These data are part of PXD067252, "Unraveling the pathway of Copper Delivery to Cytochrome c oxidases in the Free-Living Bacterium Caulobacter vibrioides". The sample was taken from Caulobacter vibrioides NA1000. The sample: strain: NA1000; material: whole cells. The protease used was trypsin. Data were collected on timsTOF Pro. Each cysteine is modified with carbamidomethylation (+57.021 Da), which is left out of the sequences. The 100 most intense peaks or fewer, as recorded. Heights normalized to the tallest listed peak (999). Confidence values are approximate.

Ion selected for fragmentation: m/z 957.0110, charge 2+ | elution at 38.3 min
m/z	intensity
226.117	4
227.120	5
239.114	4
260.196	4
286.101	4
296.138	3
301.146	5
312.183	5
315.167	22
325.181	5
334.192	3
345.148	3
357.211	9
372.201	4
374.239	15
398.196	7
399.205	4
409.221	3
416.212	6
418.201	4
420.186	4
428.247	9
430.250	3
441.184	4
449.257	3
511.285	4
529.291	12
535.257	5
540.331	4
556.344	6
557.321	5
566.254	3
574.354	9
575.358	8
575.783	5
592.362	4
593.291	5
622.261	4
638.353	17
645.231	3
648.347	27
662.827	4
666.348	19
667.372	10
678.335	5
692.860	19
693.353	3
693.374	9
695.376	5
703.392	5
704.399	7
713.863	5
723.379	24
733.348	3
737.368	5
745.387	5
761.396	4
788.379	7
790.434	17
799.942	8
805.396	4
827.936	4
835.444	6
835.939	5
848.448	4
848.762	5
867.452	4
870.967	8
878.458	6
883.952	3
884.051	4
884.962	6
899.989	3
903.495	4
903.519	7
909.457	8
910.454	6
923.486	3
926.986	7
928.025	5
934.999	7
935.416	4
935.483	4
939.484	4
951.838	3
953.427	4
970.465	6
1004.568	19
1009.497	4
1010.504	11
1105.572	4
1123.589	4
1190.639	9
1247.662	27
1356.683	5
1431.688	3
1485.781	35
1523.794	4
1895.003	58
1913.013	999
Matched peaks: 260.196: y2; 374.239: y3; 574.354: y5; 703.392: y6; 790.434: y7; 903.519: y8; 1004.568: y9; 1190.639: y10; 1247.662: y11; 692.860: y12++; 1485.781: y13; 799.942: y14++; 835.444: y15++; 870.967: y16++; 315.167: b4; 428.247: b5; 529.291: b6; 666.348: b7; 723.379: b8; 909.457: b9; 1010.504: b10; 1123.589: b11; 713.863: b14++; 883.952: b17++; 357.211: y3-NH3; 556.344: y5-H2O; 557.321: y5-NH3; 226.117: b3-H2O; 511.285: b6-H2O; 648.347: b7-H2O; 1105.572: b11-H2O; 761.396: b15-H2O++; 1913.013: p; 835.939: y15++ iso1; 910.454: b9 iso1
Best match: ATAAITHGWTLSESLNLK
Match confidence: 99%
Formula: C85H137N23O27
Calculated mass: 1912.0054 Da
Protein match: TonB-dependent receptor (CCNA_00138, A0A0H3C625)
Residues: 289-306
Residues the ladder does not order: A1-T2